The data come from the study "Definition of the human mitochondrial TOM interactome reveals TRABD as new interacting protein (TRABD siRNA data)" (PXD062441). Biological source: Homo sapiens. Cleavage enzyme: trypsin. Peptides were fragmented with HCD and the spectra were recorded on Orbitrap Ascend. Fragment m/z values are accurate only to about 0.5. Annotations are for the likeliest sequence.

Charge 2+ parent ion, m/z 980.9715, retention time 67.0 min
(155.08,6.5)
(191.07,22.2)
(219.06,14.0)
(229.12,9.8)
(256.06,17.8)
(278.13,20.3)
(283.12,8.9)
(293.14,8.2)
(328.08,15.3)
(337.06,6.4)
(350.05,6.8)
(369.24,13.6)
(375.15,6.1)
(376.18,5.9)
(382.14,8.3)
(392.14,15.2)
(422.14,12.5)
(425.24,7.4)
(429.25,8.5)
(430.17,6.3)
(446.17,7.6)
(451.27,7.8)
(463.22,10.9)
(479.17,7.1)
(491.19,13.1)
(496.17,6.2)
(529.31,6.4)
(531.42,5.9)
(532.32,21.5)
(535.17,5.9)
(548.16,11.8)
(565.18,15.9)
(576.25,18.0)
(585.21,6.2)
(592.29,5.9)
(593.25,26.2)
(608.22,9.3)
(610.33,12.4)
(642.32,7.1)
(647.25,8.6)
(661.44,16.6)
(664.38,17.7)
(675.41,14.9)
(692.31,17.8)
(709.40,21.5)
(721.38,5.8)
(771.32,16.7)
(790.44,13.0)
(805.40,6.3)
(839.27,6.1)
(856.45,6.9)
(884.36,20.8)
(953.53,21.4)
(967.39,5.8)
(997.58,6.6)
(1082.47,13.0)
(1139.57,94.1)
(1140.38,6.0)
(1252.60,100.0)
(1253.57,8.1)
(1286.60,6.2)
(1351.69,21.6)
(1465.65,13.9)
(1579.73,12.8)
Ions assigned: 155.08: y1; 256.06: y2; 369.24: y3; 532.32: y4; 661.44: y5; 790.44: y6; 953.53: y7; 1082.47: y8; 1139.57: y9; 1252.60: y10; 1351.69: y11; 1465.65: y12; 1579.73: y13; 219.06: b2; 382.14: b3; 496.17: b4; 610.33: b5; 709.40: b6; 479.17: b4-NH3; 592.29: b5-H2O; 593.25: b5-NH3; 692.31: b6-NH3; 805.40: b7-NH3; 191.07: a2; 1140.38: y9 M+1; 1253.57: y10 M+1
What it could be: {"AFYNNVLGEYEEYITK[Label:13C(6)15N(2)]": 0.99}
Modified residues: a heavy SILAC label on K16
Formula: C85[13C]6H129N17[15N]2O29
Calculated mass: 1959.9346 Da
Precursor mass error: -3.1 ppm
Matched intensity: 58%
From protein: Ornithine aminotransferase, mitochondrial (OAT, P04181)
Protein's organism: Homo sapiens
Residues whose order the peaks leave open: A1-F2